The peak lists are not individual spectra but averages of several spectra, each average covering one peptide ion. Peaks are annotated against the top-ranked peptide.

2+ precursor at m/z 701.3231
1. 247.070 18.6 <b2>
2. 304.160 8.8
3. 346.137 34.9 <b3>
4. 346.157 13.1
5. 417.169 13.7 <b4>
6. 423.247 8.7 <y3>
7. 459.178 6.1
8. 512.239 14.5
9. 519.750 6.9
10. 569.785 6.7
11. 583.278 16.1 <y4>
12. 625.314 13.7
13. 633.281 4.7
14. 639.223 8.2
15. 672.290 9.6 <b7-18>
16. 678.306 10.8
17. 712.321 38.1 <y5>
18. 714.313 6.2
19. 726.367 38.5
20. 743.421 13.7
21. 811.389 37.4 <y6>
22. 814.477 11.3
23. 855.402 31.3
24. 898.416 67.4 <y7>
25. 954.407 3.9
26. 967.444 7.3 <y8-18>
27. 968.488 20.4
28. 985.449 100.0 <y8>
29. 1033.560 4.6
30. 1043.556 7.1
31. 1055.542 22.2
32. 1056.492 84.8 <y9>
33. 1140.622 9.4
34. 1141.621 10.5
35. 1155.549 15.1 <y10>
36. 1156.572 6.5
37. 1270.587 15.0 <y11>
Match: MDVASSVEC(cam)YIK
Confidence: 99%
PTMs: carbamidomethylation on C9; Calculated mass: 1400.6316 Da; Protein's organism: Zea mays; Order not shown by the fragments: Y10-K12

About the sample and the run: Sampled organism(s): Zea mays. Note that fragmentation was by CID.